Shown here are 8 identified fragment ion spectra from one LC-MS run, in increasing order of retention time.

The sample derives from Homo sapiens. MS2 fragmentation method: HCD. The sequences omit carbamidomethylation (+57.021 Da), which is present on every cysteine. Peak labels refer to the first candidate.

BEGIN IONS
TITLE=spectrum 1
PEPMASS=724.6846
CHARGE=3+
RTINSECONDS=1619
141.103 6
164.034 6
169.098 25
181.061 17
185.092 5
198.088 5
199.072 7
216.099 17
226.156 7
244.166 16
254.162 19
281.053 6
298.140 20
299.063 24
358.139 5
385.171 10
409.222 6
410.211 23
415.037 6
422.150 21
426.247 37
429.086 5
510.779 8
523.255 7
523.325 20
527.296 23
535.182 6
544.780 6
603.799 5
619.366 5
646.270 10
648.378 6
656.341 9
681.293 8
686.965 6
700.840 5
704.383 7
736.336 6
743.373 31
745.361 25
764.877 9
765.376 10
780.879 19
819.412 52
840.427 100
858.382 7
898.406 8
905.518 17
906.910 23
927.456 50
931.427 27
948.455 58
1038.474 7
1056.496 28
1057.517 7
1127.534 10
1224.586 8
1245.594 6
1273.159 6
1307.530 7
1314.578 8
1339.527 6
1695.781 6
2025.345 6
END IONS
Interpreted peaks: 840.427 is y_8 | 948.455 is b_10 | 819.412 is b_9 | 927.456 is y_9 | 426.247 is y_4 | 743.373 is y_7 | 1056.496 is y_10 | 931.427 is b_10-NH3 | 169.098 is internal-PA | 527.296 is y_5 | 410.211 is b_9²⁺ | 298.140 is internal-EPA | 254.162 is b_2 | 385.171 is internal-PAES | 1127.534 is y_11 | 656.341 is y_6 | 1224.586 is y_12 | 1038.474 is y_10-H2O | 523.255 is b_11²⁺ | 704.383 is b_8 | 409.222 is y_4-NH3 | 141.103 is internal-PA-CO | 1245.594 is b_13 | 603.799 is y_12-H2O²⁺ | 185.092 is internal-SP
Proposed sequence: PRPAGPAGDEPAESPSETPGPR
Confidence: near certain

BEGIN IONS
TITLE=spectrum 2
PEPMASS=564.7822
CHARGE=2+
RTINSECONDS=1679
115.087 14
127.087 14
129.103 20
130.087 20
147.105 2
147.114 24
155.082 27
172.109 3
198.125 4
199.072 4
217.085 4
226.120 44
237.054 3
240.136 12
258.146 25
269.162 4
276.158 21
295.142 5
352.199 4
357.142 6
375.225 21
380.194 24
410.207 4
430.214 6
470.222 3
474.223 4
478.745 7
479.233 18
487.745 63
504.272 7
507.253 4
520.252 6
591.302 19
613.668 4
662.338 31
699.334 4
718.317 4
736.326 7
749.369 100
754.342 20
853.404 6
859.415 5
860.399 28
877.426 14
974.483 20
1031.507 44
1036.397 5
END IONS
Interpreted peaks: 749.369 is y_7 | 487.745 is y_9²⁺ | 1031.507 is y_10 | 226.120 is internal-PQ | 662.338 is y_6 | 860.399 is y_8-NH3 | 155.082 is b_2 | 258.146 is y_2-H2O | 147.114 is y_1 | 380.194 is b_4 | 276.158 is y_2 | 375.225 is y_3 | 130.087 is y_1-NH3 | 974.483 is y_9 | 129.103 is y_1-H2O | 754.342 is b_8 | 591.302 is y_5 | 479.233 is y_9-NH3²⁺ | 127.087 is a_2 | 877.426 is y_8 | 736.326 is b_8-H2O | 478.745 is y_9-H2O²⁺ | 504.272 is y_4 | 430.214 is y_8-H2O²⁺ | 853.404 is b_9 | 520.252 is b_6-H2O | 859.415 is y_8-H2O | 199.072 is internal-SE-H2O | 352.199 is a_4 | 198.125 is internal-PQ-CO | 217.085 is internal-SE | 507.253 is y_10-H2O²⁺
Proposed sequence: PGPQSASEVEK
Confidence: near certain

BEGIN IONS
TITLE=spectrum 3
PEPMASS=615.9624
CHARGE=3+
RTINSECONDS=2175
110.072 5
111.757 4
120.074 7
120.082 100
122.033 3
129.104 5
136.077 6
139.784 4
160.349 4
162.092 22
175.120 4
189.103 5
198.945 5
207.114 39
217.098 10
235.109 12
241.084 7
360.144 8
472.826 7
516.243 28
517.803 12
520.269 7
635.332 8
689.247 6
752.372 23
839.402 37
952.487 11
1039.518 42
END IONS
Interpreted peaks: 120.082 is immonium F | 1039.518 is y_9 | 207.114 is a_2 | 839.402 is y_7 | 516.243 is y_4 | 752.372 is y_6 | 235.109 is b_2 | 952.487 is y_8 | 217.098 is b_2-H2O | 360.144 is y_3 | 520.269 is y_9²⁺ | 110.072 is immonium H
Proposed sequence: FSSQEEVSLSHVRPED
Confidence: very likely

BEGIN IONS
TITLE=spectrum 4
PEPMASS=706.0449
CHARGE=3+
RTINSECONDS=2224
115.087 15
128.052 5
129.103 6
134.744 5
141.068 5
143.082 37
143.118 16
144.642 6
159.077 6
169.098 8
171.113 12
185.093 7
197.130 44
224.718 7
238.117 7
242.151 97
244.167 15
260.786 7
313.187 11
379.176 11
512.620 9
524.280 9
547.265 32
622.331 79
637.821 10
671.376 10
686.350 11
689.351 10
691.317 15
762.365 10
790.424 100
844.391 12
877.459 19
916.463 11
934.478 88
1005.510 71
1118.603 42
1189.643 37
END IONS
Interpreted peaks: 790.424 is y_8 | 242.151 is b_3 | 934.478 is y_10 | 622.331 is y_6 | 1005.510 is y_11 | 1118.603 is y_12 | 1189.643 is y_13 | 143.082 is b_2 | 547.265 is internal-PAPSGH | 877.459 is y_9 | 143.118 is internal-AV-CO | 115.087 is a_2 | 244.167 is y_2 | 171.113 is internal-AV | 916.463 is y_10-H2O | 379.176 is internal-PSGH | 313.187 is b_4 | 169.098 is internal-PA | 185.093 is internal-SP | 129.103 is y_1-H2O | 159.077 is internal-AS | 141.068 is internal-AS-H2O
Proposed sequence: AAVASGGAQTLALAGSPAPSGHPK
Confidence: very likely

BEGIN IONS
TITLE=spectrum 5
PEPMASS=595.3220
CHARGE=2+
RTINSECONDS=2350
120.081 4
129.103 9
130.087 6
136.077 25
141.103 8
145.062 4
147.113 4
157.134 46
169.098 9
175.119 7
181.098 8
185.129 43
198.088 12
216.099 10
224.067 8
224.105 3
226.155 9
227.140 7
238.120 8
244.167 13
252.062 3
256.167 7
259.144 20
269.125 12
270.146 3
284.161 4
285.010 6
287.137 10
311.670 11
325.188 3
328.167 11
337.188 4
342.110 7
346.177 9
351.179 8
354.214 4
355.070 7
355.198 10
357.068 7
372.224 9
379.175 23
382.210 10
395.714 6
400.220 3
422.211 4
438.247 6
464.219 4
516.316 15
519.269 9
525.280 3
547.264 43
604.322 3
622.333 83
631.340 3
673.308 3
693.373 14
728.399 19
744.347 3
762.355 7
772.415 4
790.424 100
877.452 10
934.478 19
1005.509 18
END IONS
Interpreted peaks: 790.424 is y_8 | 622.333 is y_6 | 157.134 is a_2 | 185.129 is b_2 | 547.264 is internal-PAPSGH | 379.175 is internal-PSGH | 934.478 is y_10 | 1005.509 is y_11 | 693.373 is y_7 | 244.167 is y_2 | 198.088 is internal-AGS-H2O | 311.670 is y_6²⁺ | 877.452 is y_9 | 382.210 is b_5-H2O | 216.099 is internal-AGS | 129.103 is y_1-H2O | 169.098 is internal-PA | 226.155 is y_2-H2O | 372.224 is a_5 | 141.103 is internal-PA-CO | 256.167 is b_3 | 227.140 is y_2-NH3 | 130.087 is y_1-NH3 | 395.714 is y_8²⁺ | 438.247 is y_4 | 145.062 is internal-GS | 147.113 is y_1 | 772.415 is y_8-H2O | 525.280 is y_5 | 400.220 is b_5 | 604.322 is y_6-H2O
Proposed sequence: ALAGSPAPSGHPK
Confidence: near certain

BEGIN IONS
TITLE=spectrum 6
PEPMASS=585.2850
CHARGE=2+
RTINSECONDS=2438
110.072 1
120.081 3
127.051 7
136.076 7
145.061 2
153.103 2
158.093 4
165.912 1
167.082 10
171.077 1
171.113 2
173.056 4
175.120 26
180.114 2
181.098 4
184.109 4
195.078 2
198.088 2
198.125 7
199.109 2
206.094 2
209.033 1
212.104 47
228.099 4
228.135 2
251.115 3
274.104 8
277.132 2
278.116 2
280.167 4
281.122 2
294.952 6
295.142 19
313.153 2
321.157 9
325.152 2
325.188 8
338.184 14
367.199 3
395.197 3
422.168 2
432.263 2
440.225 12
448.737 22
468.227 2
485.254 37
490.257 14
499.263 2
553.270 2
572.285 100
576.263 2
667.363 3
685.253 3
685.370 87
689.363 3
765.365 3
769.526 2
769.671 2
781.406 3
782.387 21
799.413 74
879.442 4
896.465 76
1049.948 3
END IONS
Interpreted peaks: 572.285 is y_4 | 685.370 is y_5 | 896.465 is y_7 | 799.413 is y_6 | 212.104 is internal-PN | 485.254 is y_3 | 175.120 is y_1 | 448.737 is y_7²⁺ | 782.387 is y_6-NH3 | 295.142 is internal-TPN-H2O | 338.184 is y_2 | 490.257 is y_8-H2O²⁺ | 440.225 is y_7-NH3²⁺ | 321.157 is y_2-NH3 | 325.188 is internal-PNL | 274.104 is b_3 | 136.076 is immonium Y | 181.098 is internal-TP-H2O | 184.109 is internal-PN-CO | 158.093 is y_1-NH3 | 173.056 is b_2 | 879.442 is y_7-NH3 | 781.406 is y_6-H2O | 667.363 is y_5-H2O | 120.081 is immonium F | 171.113 is internal-TP-CO | 199.109 is internal-TP | 468.227 is y_3-NH3 | 499.263 is y_8²⁺ | 145.061 is a_2 | 313.153 is internal-TPN | 228.135 is internal-NL
Proposed sequence: GDTPNLSFYR
Confidence: near certain

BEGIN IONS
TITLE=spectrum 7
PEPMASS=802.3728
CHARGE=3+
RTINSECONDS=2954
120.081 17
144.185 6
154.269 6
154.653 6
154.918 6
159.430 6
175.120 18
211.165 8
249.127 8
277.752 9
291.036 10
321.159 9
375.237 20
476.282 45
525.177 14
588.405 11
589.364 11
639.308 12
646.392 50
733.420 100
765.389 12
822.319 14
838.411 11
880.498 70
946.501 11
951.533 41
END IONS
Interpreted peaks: 733.420 is y_7 | 880.498 is y_8 | 646.392 is y_6 | 476.282 is y_4 | 951.533 is y_9 | 375.237 is y_3 | 175.120 is y_1 | 120.081 is immonium F | 589.364 is y_5
Proposed sequence: SPCGGPDEPGPSGCVAFSGITSLR
Confidence: very likely

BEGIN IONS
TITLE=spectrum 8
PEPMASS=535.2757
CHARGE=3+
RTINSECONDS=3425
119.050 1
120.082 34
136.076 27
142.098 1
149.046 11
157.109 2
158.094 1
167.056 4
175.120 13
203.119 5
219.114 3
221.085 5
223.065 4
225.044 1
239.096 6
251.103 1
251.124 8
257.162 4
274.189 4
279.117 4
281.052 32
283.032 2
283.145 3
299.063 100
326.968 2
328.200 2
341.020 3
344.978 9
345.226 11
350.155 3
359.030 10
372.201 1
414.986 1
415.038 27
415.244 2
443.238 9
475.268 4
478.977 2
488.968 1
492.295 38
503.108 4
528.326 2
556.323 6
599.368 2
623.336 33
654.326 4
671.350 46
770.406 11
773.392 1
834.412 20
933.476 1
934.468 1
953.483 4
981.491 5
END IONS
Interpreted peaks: 671.350 is b_6 | 492.295 is y_4 | 120.082 is immonium F | 623.336 is y_5 | 136.076 is immonium Y | 834.412 is b_7 | 175.120 is y_1 | 770.406 is y_6 | 345.226 is y_3 | 443.238 is b_4 | 251.124 is internal-FM-CO | 556.323 is b_5 | 981.491 is b_8 | 953.483 is a_8 | 257.162 is y_2-NH3 | 475.268 is y_4-NH3 | 654.326 is b_6-NH3 | 274.189 is y_2 | 279.117 is internal-FM | 350.155 is internal-MFA | 219.114 is internal-FA | 328.200 is y_3-NH3 | 528.326 is a_5 | 415.244 is a_4 | 157.109 is y_1-H2O | 158.094 is y_1-NH3 | 933.476 is y_7 | 372.201 is b_3
Proposed sequence: RQSALDYFMFAVR
Confidence: near certain